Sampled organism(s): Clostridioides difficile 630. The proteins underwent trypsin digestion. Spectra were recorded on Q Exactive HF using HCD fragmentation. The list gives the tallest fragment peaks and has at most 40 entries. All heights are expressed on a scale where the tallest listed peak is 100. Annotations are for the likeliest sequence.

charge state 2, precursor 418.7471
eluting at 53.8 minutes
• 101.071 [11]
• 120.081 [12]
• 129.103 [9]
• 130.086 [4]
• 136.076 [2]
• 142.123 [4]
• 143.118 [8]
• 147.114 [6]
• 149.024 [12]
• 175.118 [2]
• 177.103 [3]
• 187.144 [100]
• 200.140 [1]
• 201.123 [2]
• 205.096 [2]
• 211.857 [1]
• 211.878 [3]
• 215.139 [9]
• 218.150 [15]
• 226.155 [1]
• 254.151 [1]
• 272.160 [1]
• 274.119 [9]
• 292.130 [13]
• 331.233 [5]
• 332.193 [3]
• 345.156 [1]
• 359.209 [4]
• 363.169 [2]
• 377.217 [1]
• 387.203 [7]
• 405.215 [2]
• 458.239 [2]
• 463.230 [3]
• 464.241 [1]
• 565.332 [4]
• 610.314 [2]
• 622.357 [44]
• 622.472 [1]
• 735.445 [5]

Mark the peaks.
147.114 y1 +K
218.150 y2 +A
331.233 y3 +I
565.332 y5 +FS
622.357 y6 +G
735.445 y7 +L
215.139 b2 +TL
272.160 b3 +G
129.103 y1-H2O
130.086 y1-NH3
200.140 y2-H2O
201.123 y2-NH3
254.151 b3-H2O
187.144 a2
177.103 int GF-CO
205.096 int GF
274.119 int GFS-H2O
292.130 int GFS
405.215 int LGFS
120.081 imm F

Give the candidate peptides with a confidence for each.
TLGFSIAK
Certainty: 99%
Runners-up: none close

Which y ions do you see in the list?
y1, y2, y3, y5, y6 and y7.

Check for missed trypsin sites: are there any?
No site was missed.